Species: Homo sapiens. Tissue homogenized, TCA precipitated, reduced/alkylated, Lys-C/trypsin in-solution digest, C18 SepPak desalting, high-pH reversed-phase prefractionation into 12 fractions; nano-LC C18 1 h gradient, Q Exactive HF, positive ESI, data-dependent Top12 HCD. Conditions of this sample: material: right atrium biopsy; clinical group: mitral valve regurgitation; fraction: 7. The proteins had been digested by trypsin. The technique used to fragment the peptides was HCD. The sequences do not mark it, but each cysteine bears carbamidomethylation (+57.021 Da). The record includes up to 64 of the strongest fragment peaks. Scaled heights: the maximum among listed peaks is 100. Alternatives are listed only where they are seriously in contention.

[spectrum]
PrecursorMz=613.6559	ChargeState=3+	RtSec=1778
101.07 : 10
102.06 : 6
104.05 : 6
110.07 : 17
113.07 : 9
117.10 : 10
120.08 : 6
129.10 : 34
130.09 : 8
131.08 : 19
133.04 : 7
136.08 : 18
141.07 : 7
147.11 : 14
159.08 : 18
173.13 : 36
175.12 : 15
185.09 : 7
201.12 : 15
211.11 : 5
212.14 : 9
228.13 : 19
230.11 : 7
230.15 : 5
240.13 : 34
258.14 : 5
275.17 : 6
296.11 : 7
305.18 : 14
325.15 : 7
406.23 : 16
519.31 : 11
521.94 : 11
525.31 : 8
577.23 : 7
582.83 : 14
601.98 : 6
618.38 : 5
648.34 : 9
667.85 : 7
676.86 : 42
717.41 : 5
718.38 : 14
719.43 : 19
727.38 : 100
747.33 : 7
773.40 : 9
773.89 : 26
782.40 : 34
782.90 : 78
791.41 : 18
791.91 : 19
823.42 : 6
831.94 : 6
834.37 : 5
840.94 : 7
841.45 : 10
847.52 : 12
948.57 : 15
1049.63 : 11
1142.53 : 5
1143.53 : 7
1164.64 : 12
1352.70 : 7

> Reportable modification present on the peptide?
None to report.

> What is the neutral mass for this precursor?
Neutral mass: 1837.946 Da; formula: (m/z − 1.00728) × 3.

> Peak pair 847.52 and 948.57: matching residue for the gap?
With a residue mass of 101.05, threonine (T) matches the gap of 101.05.

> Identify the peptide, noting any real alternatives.
GTVQTGMDTTKTVLTGTK
Estimated probability: 99%

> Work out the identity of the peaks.
immonium Q = 101.07 | immonium M = 104.05 | y1-H2O = 129.10 | y1-NH3 = 130.09 | a2 = 131.08 | b2-H2O = 141.07 | y1 = 147.11 | b2 = 159.08 | internal-TV-CO = 173.13 | internal-TV = 201.12 | internal-VQ = 228.13 | internal-QT = 230.11 | a3 = 230.15 | b3-H2O = 240.13 | b3 = 258.14 | y3 = 305.18 | y4 = 406.23 | y5 = 519.31 | y10^2 = 525.31 | y11^2 = 582.83 | y6 = 618.38 | y12^2 = 648.34 | y13-H2O^2 = 667.85 | y13^2 = 676.86 | y14-H2O^2 = 718.38 | y7 = 719.43 | y14^2 = 727.38 | y15-H2O^2 = 782.40 | y15-NH3^2 = 782.90 | y15^2 = 791.41 | y15^2 13C = 791.91 | y16-H2O^2 = 831.94 | y16^2 = 840.94 | y16^2 13C = 841.45 | y8 = 847.52 | y9 = 948.57 | y10 = 1049.63 | y11 = 1164.64 | y13 = 1352.70